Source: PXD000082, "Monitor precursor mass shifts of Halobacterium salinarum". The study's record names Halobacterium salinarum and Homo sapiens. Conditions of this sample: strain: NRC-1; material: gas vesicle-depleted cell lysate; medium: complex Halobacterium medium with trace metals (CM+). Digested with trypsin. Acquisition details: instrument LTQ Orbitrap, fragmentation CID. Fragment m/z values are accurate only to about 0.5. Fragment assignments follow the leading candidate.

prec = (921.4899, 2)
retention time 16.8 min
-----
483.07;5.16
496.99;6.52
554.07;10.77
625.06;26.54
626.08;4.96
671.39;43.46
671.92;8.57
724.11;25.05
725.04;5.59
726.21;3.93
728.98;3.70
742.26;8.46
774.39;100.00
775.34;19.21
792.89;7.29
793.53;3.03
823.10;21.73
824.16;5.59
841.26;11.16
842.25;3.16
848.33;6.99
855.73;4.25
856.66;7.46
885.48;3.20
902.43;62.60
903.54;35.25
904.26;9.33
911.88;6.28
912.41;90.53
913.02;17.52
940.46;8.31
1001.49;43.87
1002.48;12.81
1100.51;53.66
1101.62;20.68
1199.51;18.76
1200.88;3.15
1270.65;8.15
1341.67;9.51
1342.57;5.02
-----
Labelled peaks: 774.39 -> y8+, 902.43 -> y9+, 1001.49 -> y10+, 1100.51 -> y11+, 1199.51 -> y12+, 1270.65 -> y13+, 1341.67 -> y14+, 671.39 -> y14++, 728.98 -> y15++, 792.89 -> y17++, 742.26 -> b8+, 841.26 -> b9+, 940.46 -> b10+, 885.48 -> y9-NH3+, 483.07 -> b5-H2O+, 554.07 -> b6-H2O+, 625.06 -> b7-H2O+, 724.11 -> b8-H2O+, 912.41 -> precursor-H2O++, 725.04 -> b8-H2O+ iso1, 775.34 -> y8+ iso1, 842.25 -> b9+ iso1, 903.54 -> y9+ iso1, 1002.48 -> y10+ iso1, 1101.62 -> y11+ iso1, 1342.57 -> y14+ iso1
Putative peptide: EQGADAAVVVKPSGSASIR (very strong)
PTMs: none; Theoretical neutral mass: 1840.9643 Da; Precursor error: +0.5 ppm; Protein: Recombinase RecJ (VNG_2519H, Q9HMJ1); Location: 275-293; Species: Halobacterium salinarum; Order not fixed by the main ion series: E1-Q2, G3-A4, P12-R19